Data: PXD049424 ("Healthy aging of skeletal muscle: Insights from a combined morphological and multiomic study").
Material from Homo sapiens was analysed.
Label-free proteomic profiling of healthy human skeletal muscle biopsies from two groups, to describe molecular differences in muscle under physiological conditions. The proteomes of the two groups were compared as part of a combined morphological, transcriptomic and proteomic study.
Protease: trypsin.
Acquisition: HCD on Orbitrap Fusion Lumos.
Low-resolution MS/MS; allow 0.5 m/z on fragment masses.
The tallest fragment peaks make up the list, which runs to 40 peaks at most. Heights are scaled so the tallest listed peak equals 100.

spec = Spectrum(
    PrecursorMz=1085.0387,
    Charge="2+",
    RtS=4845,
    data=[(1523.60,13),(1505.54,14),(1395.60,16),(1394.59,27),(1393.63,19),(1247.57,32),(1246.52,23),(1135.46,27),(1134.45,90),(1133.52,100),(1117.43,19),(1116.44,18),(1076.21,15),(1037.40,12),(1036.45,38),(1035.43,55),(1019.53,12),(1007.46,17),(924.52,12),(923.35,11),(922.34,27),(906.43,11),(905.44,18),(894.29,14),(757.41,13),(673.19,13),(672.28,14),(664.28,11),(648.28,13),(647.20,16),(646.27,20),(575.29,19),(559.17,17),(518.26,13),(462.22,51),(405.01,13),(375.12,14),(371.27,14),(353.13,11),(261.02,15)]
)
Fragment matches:
* 1134.45 = y10
* 1035.43 = b8
* 462.22 = y4
* 1036.45 = b8 isotope
* 1247.57 = y11
* 922.34 = b7
* 1135.46 = y10 isotope
* 1394.59 = y12 or b11
* 1246.52 = b10-17
* 646.27 = y6
* 1117.43 = y10-17
* 575.29 = y5
* 905.44 = b7-17
* 1116.44 = y10-18
* 1007.46 = a8
* 1076.21 = precursor-18^2
* 261.02 = y2
* 371.27 = b3
* 375.12 = y3
* 1505.54 = b12-18 or y13-17
* 757.41 = b6-18
* 1523.60 = b12
* 518.26 = b4
* 1037.40 = y9
* 923.35 = b7 isotope
* 353.13 = b3-18
Top hit: KIEFEQFLPMMQ(+0.98)AISNNK
Reliability: 0.95
Explained intensity: 69%
From protein: Myosin light chain 1/3, skeletal muscle isoform (MYL1, P05976)
Protein positions: 107-124
Order not fixed by the main ion series: K1-E3, E5-F7, M10-Q12, N17-K18